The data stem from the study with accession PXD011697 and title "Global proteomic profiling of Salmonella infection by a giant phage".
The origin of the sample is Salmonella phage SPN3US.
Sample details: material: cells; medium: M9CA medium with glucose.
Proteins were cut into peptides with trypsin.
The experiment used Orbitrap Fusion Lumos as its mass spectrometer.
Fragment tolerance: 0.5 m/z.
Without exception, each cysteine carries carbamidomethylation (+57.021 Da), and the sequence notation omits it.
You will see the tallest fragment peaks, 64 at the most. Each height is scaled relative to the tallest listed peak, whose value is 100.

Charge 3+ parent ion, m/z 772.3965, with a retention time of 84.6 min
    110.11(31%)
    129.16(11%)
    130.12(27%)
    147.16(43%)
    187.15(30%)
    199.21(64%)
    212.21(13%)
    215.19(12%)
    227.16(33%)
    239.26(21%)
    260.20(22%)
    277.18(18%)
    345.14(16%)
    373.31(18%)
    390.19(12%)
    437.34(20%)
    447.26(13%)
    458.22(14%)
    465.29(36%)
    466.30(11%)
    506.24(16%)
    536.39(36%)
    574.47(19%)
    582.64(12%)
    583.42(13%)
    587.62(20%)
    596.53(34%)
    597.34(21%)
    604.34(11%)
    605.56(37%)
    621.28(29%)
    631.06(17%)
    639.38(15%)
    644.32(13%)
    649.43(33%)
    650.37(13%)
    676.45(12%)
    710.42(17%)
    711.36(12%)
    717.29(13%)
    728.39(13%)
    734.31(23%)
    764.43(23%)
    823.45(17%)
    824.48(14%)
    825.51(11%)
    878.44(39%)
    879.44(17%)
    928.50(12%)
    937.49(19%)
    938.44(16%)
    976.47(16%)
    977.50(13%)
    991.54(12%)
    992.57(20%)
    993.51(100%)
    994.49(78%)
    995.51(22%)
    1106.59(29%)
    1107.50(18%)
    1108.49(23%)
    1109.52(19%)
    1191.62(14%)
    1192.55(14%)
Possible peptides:
1) LGLSFTDATGKMLSM[Oxidation]PEM[Oxidation]LIK - toss-up
2) LGLSFTDATGKM[Oxidation]LSMPEM[Oxidation]LIK - long shot
Localization is not certain.
Precursor neutral mass: 2314.168 Da
Assigned peaks for the first candidate:
147.16,y1
260.20,y2
373.31,y3
187.15,y3^2
649.43,y5
447.26,y7^2
734.31,b7
129.16,y1-18
130.12,y1-17
728.39,y6-18
650.37,y5 M+1